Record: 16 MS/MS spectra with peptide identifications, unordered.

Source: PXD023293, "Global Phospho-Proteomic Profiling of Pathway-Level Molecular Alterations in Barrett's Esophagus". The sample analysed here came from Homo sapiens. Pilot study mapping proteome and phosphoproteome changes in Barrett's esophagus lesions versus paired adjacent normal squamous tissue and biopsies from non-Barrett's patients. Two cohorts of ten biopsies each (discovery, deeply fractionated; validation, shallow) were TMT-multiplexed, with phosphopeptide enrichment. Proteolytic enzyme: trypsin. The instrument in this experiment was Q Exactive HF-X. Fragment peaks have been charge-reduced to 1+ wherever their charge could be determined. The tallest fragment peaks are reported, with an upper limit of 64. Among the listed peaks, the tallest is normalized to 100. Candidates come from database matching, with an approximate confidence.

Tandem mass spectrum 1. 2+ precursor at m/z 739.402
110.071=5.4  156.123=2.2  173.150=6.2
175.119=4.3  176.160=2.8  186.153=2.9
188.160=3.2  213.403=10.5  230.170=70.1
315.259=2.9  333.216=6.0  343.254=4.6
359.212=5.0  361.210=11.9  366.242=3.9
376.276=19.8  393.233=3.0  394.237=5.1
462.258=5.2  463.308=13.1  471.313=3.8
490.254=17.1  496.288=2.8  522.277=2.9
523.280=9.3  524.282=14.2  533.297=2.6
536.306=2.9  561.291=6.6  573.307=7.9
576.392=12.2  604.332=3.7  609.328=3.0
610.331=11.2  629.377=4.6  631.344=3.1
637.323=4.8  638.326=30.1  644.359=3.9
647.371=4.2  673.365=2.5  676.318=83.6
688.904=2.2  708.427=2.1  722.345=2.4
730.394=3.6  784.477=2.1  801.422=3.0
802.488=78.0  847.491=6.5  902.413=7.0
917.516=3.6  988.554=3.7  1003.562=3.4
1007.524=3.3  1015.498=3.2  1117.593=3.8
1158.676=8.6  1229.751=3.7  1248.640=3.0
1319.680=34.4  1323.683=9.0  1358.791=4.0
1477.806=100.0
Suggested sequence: (+229.16)-MEADPELSK(+229.16)
ID confidence: 0.99
Next best: none in contention
Intensity explained: 64% | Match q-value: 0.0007 | Source protein: U5 small nuclear ribonucleoprotein 200 kDa helicase (SNRNP200, O75643) | Observed mass: 1476.789 Da | Order not fixed by the main ion series: P5-E6
Fragment matches: 1477.806 = precursor | 676.318 = b4 | 802.488 = y5 | 230.170 = cleaved tag | 376.276 = y1 | 490.254 = b2 | 463.308 = y2 | 576.392 = y3 | 361.210 = b1 | 902.413 = b6 | 561.291 = b3 | 333.216 = a1 | 462.258 = a2 | 1117.593 = y8 | 988.554 = y7 | 917.516 = y6 | 730.394 = precursor-18(2+) | 1015.498 = b7 | 393.233 = y5-17(2+) | 533.297 = a3 | 784.477 = y5-18

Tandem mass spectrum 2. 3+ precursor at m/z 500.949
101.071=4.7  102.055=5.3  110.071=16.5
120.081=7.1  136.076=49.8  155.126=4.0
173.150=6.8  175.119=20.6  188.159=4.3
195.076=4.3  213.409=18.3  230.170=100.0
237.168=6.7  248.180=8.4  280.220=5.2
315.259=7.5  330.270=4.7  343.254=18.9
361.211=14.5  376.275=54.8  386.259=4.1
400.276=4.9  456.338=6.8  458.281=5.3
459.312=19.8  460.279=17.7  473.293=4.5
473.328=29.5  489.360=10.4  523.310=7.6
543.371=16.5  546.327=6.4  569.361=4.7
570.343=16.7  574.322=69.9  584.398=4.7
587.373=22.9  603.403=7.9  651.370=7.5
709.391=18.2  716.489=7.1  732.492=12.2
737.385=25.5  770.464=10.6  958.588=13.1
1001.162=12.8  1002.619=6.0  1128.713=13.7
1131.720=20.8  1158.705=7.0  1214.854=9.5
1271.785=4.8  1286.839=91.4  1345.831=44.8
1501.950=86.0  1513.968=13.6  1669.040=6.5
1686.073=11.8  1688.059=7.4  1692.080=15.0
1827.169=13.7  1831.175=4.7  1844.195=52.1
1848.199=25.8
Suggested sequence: (+229.16)-MVNYIQM(+15.99)K(+229.16)
ID confidence: 0.99
Next best: none in contention
Intensity explained: 36% | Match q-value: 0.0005 | Source protein: Twinfilin-2 (TWF2, Q6IBS0) | Observed mass: 1499.825 Da | Order not fixed by the main ion series: none
Fragment matches: 230.170 = cleaved tag | 574.322 = b3 | 376.275 = y1 | 136.076 = imm. Y | 737.385 = b4 | 587.373 = y3-64 | 459.312 = y2-64 | 709.391 = a4 | 460.279 = b2 | 361.211 = b1 | 523.310 = y2 | 651.370 = y3 | 546.327 = a3 | 101.071 = imm. Q

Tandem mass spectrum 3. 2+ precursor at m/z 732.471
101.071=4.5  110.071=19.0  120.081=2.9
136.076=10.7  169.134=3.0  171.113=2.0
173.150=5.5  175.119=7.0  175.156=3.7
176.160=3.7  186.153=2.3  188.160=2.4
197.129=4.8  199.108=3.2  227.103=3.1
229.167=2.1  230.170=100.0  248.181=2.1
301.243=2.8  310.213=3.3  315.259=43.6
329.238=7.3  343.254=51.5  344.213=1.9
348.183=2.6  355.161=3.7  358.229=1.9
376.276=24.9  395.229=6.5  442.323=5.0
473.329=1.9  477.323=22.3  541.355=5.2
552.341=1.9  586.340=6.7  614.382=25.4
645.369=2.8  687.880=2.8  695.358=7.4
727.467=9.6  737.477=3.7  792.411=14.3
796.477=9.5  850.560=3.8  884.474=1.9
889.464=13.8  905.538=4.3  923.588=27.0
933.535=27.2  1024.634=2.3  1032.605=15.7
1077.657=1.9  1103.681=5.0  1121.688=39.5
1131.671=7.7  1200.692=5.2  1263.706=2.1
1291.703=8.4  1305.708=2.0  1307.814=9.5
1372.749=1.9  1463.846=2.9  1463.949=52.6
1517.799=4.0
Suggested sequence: (+229.16)-IPTPVIHTK(+229.16)
ID confidence: 0.99
Next best: none in contention
Intensity explained: 60% | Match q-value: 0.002 | Source protein: Creatine kinase U-type, mitochondrial (CKMT1A, P12532) | Observed mass: 1462.927 Da | Order not fixed by the main ion series: P4-V5
Fragment matches: 230.170 = cleaved tag | 343.254 = b1 | 315.259 = a1 | 1121.688 = y8 | 923.588 = y6 | 614.382 = y3 | 376.276 = y1 | 477.323 = y2 | 110.071 = imm. H | 727.467 = y4 | 395.229 = internal PTPV | 541.355 = b3 | 1103.681 = y8-18 | 197.129 = internal PV | 850.560 = b6 | 737.477 = b5 | 310.213 = internal PVI | 199.108 = internal PT | 169.134 = internal PV-28 | 645.369 = internal PTPVIH | 1024.634 = y7 | 171.113 = internal PT-28 | 552.341 = y8-18(2+)

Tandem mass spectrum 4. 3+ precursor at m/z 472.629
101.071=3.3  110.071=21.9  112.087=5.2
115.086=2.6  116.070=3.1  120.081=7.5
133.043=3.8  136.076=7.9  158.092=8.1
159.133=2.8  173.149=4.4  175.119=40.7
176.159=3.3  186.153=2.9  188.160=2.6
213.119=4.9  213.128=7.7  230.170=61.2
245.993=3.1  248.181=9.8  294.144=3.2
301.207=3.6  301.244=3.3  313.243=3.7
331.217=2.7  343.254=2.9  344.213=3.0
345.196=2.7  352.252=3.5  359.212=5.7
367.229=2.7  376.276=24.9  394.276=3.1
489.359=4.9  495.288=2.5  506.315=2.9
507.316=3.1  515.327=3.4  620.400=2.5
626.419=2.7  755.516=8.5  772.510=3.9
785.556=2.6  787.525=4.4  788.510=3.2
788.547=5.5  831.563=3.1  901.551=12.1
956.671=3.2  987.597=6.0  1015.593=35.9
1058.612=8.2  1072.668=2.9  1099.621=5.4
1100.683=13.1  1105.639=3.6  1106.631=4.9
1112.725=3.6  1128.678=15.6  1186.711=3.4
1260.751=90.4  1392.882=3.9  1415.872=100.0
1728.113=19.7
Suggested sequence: (+229.16)-NK(+229.16)AENLLR
ID confidence: 0.98
Next best: none in contention
Intensity explained: 47% | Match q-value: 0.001 | Source protein: Phosphatidylinositol 3-kinase regulatory subunit alpha (PIK3R1, P27986) | Observed mass: 1414.865 Da | Order not fixed by the main ion series: K2-A3
Fragment matches: 1415.872 = precursor | 230.170 = cleaved tag | 175.119 = y1 | 1015.593 = b5 | 1128.678 = b6 | 1100.683 = a6 | 901.551 = b4 | 158.092 = y1-17 | 987.597 = a5 | 112.087 = imm. R-17 | 772.510 = b3 | 515.327 = y4 | 344.213 = b1 | 1072.668 = y7

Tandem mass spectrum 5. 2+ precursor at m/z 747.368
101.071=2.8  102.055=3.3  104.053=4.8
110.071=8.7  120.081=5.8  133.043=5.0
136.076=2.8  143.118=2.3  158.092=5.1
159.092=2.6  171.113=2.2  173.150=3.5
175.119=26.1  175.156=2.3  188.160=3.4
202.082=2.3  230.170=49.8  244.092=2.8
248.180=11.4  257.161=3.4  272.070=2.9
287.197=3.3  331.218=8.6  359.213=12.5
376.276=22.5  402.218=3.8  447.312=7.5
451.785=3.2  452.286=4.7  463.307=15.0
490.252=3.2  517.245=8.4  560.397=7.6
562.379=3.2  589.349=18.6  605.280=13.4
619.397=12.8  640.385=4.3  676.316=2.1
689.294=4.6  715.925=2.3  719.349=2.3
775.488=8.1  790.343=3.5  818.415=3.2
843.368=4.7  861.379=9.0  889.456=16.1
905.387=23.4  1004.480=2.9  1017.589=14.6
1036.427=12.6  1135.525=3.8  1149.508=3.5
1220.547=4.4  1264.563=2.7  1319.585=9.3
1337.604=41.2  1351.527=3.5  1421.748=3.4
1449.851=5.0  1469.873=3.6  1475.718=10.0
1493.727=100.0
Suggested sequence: (+229.16)-EMDAGGDMIAVR
ID confidence: 0.99
Next best: none in contention
Intensity explained: 53% | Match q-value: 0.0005 | Source protein: Gasdermin-B (GSDMB, Q8TAX9) | Observed mass: 1492.721 Da | Order not fixed by the main ion series: G5-D7
Fragment matches: 1493.727 = precursor | 230.170 = cleaved tag | 175.119 = y1 | 905.387 = b7 | 589.349 = y5 | 889.456 = y9 | 605.280 = b3 | 1036.427 = b8 | 359.213 = b1 | 331.218 = a1 | 158.092 = y1-17 | 104.053 = imm. M | 1220.547 = b10 | 1135.525 = y11 | 1149.508 = b9 | 257.161 = y2-17 | 102.055 = imm. E | 818.415 = y8 | 490.252 = b2 | 1004.480 = y10 | 244.092 = internal DAG | 676.316 = b4

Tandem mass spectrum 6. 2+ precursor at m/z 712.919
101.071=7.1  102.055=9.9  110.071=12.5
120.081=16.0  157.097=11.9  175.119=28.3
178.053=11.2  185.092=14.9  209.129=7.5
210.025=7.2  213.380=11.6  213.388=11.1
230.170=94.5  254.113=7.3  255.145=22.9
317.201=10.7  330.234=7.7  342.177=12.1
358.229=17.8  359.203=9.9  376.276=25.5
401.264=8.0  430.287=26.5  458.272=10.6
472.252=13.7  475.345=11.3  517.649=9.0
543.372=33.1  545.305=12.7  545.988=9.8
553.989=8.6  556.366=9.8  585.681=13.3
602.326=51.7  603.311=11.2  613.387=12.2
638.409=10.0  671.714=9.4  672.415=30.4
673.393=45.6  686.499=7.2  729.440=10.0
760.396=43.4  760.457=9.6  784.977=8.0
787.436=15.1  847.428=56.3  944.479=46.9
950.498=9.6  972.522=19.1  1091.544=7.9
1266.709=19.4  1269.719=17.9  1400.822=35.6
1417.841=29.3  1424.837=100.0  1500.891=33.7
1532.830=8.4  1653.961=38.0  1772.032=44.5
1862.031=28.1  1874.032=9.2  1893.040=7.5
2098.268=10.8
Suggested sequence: (+229.16)-QMNLAYVK(+229.16)
ID confidence: 0.90
Next best: none in contention
Intensity explained: 24% | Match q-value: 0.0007 | Source protein: Glycerol-3-phosphate dehydrogenase, mitochondrial (GPD2, P43304) | Observed mass: 1423.823 Da | Order not fixed by the main ion series: M2-N3, L4-A5
Fragment matches: 1424.837 = precursor | 230.170 = cleaved tag | 376.276 = y1 | 358.229 = b1 | 787.436 = b5 | 475.345 = y2 | 603.311 = b3 | 638.409 = y3 | 950.498 = b6 | 330.234 = a1 | 101.071 = imm. Q

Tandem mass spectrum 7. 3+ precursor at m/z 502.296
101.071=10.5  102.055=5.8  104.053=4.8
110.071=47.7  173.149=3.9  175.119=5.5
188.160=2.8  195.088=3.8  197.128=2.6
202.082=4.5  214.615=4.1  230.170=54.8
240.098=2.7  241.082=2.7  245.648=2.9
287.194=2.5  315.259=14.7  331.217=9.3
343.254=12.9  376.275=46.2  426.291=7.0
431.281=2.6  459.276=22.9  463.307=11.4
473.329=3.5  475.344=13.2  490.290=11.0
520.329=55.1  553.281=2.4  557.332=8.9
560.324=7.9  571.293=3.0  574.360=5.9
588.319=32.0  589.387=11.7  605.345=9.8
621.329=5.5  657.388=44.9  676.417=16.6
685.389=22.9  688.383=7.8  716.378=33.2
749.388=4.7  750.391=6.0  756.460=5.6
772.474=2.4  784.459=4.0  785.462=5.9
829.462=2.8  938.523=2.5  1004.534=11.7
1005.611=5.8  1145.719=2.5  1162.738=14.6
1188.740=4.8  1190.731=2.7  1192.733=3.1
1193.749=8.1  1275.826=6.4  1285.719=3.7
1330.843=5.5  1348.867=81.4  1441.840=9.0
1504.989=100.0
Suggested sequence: (+229.16)-TQEQISNVK(+229.16)
ID confidence: 0.99
Next best: none in contention
Intensity explained: 32% | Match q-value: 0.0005 | Source protein: Isoform 2 of Nebulette (NEBL, O76041-2) | Observed mass: 1503.866 Da | Order not fixed by the main ion series: none
Fragment matches: 230.170 = cleaved tag | 376.275 = y1 | 716.378 = b4 | 588.319 = b3 | 459.276 = b2 | 676.417 = y4 | 475.344 = y2 | 589.387 = y3 | 101.071 = imm. Q | 331.217 = b1 | 560.324 = a3 | 688.383 = a4 | 102.055 = imm. E | 571.293 = b3-17 | 829.462 = b5 | 431.281 = a2 | 772.474 = y5-17

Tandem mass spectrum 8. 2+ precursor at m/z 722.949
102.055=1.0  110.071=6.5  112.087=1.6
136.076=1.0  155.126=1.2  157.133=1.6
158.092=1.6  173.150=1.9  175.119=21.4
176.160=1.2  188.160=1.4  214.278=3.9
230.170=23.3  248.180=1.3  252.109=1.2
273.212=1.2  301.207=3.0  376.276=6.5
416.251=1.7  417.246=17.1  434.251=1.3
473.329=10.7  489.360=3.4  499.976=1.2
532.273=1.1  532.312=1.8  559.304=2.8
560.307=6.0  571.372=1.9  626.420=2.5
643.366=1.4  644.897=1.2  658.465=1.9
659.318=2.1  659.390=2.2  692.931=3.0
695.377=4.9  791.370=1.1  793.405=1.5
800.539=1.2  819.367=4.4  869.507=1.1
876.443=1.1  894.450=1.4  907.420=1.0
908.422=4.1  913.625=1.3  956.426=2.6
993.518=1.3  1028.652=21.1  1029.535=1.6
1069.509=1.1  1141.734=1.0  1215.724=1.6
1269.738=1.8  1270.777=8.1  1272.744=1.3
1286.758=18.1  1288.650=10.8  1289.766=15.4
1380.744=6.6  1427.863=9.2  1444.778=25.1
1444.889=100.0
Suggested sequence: (+229.16)-AK(+229.16)AALDLER
ID confidence: 0.99
Next best: none in contention
Intensity explained: 53% | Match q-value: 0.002 | Source protein: Envoplakin (EVPL, Q92817) | Observed mass: 1443.883 Da | Order not fixed by the main ion series: none
Fragment matches: 1444.889 = precursor | 230.170 = cleaved tag | 175.119 = y1 | 1028.652 = b6 | 417.246 = y3 | 1270.777 = b8 | 301.207 = b1 | 658.465 = b2 | 571.372 = b7(2+) | 158.092 = y1-17 | 112.087 = imm. R-17 | 913.625 = b5 | 273.212 = a1 | 800.539 = b4 | 532.273 = y4 | 1141.734 = b7 | 102.055 = imm. E

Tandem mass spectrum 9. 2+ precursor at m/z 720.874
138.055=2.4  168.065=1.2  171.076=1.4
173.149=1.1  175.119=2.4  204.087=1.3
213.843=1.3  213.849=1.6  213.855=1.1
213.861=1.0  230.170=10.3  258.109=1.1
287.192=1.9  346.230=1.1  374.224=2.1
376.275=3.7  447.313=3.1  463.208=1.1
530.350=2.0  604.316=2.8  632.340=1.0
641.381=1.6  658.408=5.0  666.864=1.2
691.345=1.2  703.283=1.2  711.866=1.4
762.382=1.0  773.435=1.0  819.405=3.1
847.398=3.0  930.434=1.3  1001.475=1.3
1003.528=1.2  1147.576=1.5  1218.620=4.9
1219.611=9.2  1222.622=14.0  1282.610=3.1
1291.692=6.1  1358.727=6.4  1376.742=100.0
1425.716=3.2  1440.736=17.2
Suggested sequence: (+229.16)-GSTEDQM(+15.99)AK(+229.16)
ID confidence: 0.90
Next best: none in contention
Intensity explained: 26% | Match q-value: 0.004 | Source protein: Plasminogen activator inhibitor 2 (SERPINB2, P05120) | Observed mass: 1439.733 Da | Order not fixed by the main ion series: T3-E4, D5-Q6
Fragment matches: 1440.736 = precursor | 230.170 = cleaved tag | 658.408 = y4-64 | 376.275 = y1 | 819.405 = a6 | 447.313 = y2 | 847.398 = b6 | 604.316 = b4 | 374.224 = b2 | 530.350 = y3-64 | 287.192 = b1 | 711.866 = precursor-18(2+) | 1001.475 = b8-64 | 930.434 = b7-64 | 1003.528 = y7-64 | 346.230 = a2 | 773.435 = y5-64

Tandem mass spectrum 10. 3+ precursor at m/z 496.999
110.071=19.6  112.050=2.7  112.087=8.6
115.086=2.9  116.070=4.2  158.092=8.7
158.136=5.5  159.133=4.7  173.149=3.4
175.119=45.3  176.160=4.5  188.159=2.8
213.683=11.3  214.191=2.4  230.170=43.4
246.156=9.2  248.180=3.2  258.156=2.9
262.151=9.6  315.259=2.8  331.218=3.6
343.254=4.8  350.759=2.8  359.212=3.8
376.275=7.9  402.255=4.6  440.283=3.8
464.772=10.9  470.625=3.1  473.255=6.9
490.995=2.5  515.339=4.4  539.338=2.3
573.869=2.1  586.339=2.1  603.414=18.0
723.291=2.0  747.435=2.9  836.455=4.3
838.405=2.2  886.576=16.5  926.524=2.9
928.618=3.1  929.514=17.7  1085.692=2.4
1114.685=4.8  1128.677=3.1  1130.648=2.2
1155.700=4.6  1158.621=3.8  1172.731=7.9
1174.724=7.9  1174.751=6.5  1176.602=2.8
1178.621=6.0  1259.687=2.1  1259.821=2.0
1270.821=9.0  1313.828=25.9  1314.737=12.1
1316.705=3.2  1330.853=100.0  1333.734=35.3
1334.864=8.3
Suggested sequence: (+229.16)-LK(+229.16)ADK(+229.16)AR
ID confidence: 0.95
Next best: none in contention
Intensity explained: 28% | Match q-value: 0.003 | Observed mass: 1487.975 Da | Order not fixed by the main ion series: A3-D4
Fragment matches: 175.119 = y1 | 230.170 = cleaved tag | 603.414 = y3 | 886.576 = b4 | 246.156 = y2 | 158.092 = y1-17 | 112.087 = imm. R-17 | 343.254 = b1 | 350.759 = b2(2+) | 315.259 = a1 | 490.995 = precursor-18(3+) | 573.869 = y6(2+)

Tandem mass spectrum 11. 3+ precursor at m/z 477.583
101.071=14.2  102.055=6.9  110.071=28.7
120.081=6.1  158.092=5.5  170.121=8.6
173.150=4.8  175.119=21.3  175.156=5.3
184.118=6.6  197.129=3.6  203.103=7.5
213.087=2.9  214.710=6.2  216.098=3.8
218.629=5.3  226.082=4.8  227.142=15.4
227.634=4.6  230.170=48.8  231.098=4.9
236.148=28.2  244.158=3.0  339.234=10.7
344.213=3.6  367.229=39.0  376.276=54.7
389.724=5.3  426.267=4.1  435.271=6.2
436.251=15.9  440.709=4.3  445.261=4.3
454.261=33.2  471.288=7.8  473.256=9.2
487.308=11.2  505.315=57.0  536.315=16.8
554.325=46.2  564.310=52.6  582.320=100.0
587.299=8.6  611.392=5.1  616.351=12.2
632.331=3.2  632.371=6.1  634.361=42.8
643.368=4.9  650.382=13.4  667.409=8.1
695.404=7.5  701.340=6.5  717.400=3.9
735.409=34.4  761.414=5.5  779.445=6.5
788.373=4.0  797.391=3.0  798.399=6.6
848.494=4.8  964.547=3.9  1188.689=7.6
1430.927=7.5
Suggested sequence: (+229.16)-NENNSHAFIR
ID confidence: 0.90
Next best: none in contention
Intensity explained: 18% | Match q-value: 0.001 | Source protein: Sister chromatid cohesion protein PDS5 homolog B (PDS5B, Q9NTI5) | Observed mass: 1429.727 Da | Order not fixed by the main ion series: H6-A7, F8-I9
Fragment matches: 230.170 = cleaved tag | 110.071 = imm. H | 175.119 = y1 | 473.256 = b2 | 587.299 = b3 | 102.055 = imm. E | 701.340 = b4 | 435.271 = y3 | 120.081 = imm. F | 158.092 = y1-17 | 643.368 = y5 | 445.261 = a2 | 788.373 = b5 | 344.213 = b1

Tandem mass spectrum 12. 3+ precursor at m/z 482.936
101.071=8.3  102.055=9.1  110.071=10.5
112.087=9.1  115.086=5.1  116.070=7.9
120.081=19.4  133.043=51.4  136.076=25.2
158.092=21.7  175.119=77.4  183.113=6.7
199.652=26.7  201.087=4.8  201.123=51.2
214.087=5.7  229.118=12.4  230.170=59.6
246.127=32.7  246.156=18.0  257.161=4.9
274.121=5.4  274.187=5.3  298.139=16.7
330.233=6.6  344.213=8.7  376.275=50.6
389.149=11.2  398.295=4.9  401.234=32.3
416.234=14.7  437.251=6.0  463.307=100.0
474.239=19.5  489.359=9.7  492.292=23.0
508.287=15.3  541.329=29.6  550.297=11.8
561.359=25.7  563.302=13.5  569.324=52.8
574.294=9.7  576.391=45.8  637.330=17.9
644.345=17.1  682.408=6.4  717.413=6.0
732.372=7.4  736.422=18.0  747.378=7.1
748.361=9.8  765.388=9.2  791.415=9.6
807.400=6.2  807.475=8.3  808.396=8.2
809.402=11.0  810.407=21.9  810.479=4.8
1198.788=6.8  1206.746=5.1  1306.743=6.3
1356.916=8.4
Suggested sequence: (+229.16)-NGPALQEAYVR
ID confidence: 0.99
Next best: none in contention
Intensity explained: 35% | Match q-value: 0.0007 | Source protein: Drebrin-like protein (DBNL, Q9UJU6) | Observed mass: 1445.786 Da | Order not fixed by the main ion series: P3-A4
Fragment matches: 175.119 = y1 | 230.170 = cleaved tag | 569.324 = b4 | 401.234 = b2 | 541.329 = a4 | 136.076 = imm. Y | 158.092 = y1-17 | 637.330 = y5 | 508.287 = y4 | 748.361 = y6-17 | 765.388 = y6 | 112.087 = imm. R-17 | 102.055 = imm. E | 344.213 = b1 | 101.071 = imm. Q | 747.378 = y6-18 | 682.408 = b5 | 437.251 = y3 | 274.187 = y2 | 257.161 = y2-17

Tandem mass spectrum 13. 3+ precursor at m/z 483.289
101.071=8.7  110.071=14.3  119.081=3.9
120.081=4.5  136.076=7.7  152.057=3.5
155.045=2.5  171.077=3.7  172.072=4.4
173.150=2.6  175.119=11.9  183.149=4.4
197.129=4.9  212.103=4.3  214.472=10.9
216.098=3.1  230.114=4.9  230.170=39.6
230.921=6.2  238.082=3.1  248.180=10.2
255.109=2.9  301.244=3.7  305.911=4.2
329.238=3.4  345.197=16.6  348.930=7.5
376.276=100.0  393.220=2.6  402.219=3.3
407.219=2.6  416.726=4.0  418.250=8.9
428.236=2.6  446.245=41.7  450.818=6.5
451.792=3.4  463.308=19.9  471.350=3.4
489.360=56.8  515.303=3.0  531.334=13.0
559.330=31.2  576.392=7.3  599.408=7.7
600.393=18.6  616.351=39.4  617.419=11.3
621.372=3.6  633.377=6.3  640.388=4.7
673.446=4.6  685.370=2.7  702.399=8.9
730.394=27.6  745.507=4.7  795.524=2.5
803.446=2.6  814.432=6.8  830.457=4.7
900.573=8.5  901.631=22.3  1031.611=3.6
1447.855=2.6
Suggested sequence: (+229.16)-DTLGNTQIK(+229.16)
ID confidence: 0.99
Next best: none in contention
Intensity explained: 65% | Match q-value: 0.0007 | Source protein: Fibroblast growth factor-binding protein 1 (FGFBP1, Q14512) | Observed mass: 1446.845 Da | Order not fixed by the main ion series: none
Fragment matches: 376.276 = y1 | 489.360 = y2 | 446.245 = b2 | 230.170 = cleaved tag | 616.351 = b4 | 559.330 = b3 | 730.394 = b5 | 600.393 = y3-17 | 345.197 = b1 | 531.334 = a3 | 617.419 = y3 | 418.250 = a2 | 702.399 = a5 | 101.071 = imm. Q | 599.408 = y3-18 | 230.114 = internal TQ | 172.072 = internal GN | 212.103 = internal TQ-18 | 471.350 = y2-18 | 216.098 = internal NT | 1447.855 = precursor | 428.236 = b2-18

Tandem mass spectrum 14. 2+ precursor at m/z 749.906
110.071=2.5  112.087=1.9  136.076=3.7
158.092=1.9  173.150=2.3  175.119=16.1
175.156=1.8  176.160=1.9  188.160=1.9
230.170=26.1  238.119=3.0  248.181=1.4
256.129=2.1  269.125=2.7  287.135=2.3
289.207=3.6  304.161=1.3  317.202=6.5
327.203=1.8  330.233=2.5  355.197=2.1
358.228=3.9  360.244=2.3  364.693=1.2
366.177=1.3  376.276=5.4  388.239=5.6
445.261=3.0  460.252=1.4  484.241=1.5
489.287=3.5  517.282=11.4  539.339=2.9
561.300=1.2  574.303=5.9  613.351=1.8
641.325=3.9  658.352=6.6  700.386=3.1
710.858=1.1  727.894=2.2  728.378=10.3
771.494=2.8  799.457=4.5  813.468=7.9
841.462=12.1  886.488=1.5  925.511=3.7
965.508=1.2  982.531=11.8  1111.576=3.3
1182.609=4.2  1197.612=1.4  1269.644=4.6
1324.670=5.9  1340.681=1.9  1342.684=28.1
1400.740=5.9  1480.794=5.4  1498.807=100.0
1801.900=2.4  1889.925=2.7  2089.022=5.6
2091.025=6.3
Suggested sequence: (+229.16)-SAEGPGLPTGVER
ID confidence: 0.99
Next best: none in contention
Intensity explained: 68% | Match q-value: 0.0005 | Source protein: Supervillin (SVIL, O95425) | Observed mass: 1497.797 Da | Order not fixed by the main ion series: P5-G6, G10-V11
Fragment matches: 1498.807 = precursor | 230.170 = cleaved tag | 175.119 = y1 | 841.462 = b7 | 982.531 = y10 | 517.282 = b3 | 728.378 = b6 | 813.468 = a7 | 658.352 = y6 | 317.202 = b1 | 574.303 = b4 | 388.239 = b2 | 1182.609 = y12 | 641.325 = y6-17 | 925.511 = y9 | 289.207 = a1 | 489.287 = a3 | 1111.576 = y11 | 700.386 = a6 | 238.119 = internal PTG-18 | 360.244 = a2 | 287.135 = y2-17 | 256.129 = internal PTG | 355.197 = internal PTGV | 112.087 = imm. R-17 | 158.092 = y1-17 | 484.241 = internal PTGVE | 460.252 = y4 | 304.161 = y2 | 561.300 = y5 | 965.508 = y10-17

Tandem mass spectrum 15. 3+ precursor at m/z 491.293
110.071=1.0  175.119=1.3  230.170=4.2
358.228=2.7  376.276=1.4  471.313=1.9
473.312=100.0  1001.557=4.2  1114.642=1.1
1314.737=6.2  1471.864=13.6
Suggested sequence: (+229.16)-QIPGEEK(+229.16)GR
ID confidence: 0.90
Next best: none in contention
Intensity explained: 21% | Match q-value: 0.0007 | Source protein: Bromodomain-containing protein 7 (BRD7, Q9NPI1) | Observed mass: 1470.857 Da | Order not fixed by the main ion series: P3-G8
Fragment matches: 1471.864 = precursor | 230.170 = cleaved tag | 1001.557 = y7 | 358.228 = b1 | 471.313 = b2 | 175.119 = y1 | 1114.642 = y8

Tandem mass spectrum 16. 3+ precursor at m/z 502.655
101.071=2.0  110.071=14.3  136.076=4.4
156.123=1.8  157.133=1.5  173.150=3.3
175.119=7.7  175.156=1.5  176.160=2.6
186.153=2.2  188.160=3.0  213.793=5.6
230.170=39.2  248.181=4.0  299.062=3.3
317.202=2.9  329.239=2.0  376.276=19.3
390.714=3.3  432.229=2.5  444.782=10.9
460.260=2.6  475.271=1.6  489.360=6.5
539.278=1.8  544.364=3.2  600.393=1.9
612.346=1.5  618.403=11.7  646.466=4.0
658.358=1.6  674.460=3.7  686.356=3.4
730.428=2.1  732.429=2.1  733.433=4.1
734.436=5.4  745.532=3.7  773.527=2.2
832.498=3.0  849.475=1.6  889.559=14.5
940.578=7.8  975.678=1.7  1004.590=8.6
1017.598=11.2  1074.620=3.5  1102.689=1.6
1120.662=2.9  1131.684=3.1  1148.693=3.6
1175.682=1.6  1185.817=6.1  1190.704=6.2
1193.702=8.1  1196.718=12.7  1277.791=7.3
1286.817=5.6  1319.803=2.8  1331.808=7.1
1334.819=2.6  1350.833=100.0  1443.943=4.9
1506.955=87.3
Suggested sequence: (+229.16)-SK(+229.16)VDELK(+229.16)
ID confidence: 0.99
Next best: none in contention
Intensity explained: 24% | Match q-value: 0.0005 | Source protein: RalA-binding protein 1 (RALBP1, Q15311) | Observed mass: 1504.943 Da | Order not fixed by the main ion series: none
Fragment matches: 230.170 = cleaved tag | 376.276 = y1 | 618.403 = y3 | 1017.598 = b5 | 444.782 = b4(2+) | 489.360 = y2 | 733.433 = y4 | 646.466 = a2 | 745.532 = a3 | 674.460 = b2 | 832.498 = y5 | 317.202 = b1 | 773.527 = b3 | 600.393 = y3-18